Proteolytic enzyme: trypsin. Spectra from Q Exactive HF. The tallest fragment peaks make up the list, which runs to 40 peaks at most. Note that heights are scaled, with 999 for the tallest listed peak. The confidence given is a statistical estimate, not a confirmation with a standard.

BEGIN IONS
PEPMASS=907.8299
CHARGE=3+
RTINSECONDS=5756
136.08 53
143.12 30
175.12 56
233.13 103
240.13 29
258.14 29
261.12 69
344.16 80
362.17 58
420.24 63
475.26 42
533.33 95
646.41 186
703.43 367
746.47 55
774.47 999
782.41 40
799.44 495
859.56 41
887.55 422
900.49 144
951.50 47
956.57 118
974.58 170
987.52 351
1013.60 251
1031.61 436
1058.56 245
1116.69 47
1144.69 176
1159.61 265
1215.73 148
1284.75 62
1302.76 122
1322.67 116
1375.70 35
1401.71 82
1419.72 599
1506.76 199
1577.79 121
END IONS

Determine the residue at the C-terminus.
Arginine, symbol R.

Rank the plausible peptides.
#1 (+304.21)-DLLGAISGIASPYTASTPNINSVR, 0.99

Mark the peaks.
m/z 136.08: Y immonium
m/z 175.12: y1
m/z 233.13: int(PY-CO)
m/z 240.13: int(ISG-H2O)
m/z 258.14: int(ISG)
m/z 261.12: int(PY)
m/z 344.16: int(PYT-H2O)
m/z 362.17: int(PYT)
m/z 420.24: b1
m/z 475.26: y4
m/z 533.33: b2
m/z 646.41: b3
m/z 703.43: b4
m/z 746.47: a5
m/z 774.47: b5
m/z 782.41: y7-NH3
m/z 799.44: y7
m/z 859.56: a6
m/z 887.55: b6
m/z 900.49: y8
m/z 956.57: b7-H2O
m/z 974.58: b7
m/z 987.52: y9
m/z 1013.60: b8-H2O
m/z 1031.61: b8
m/z 1058.56: y10
m/z 1116.69: a9
m/z 1144.69: b9
m/z 1159.61: y11
m/z 1215.73: b10
m/z 1284.75: b11-H2O
m/z 1302.76: b11
m/z 1322.67: y12
m/z 1401.71: y13-H2O
m/z 1419.72: y13
m/z 1506.76: y14
m/z 1577.79: y15

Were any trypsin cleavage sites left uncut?
None present.

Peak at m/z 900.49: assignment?
The peak at m/z 900.49 is y8: the last 8 residues (TPNINSVR), charge 1+.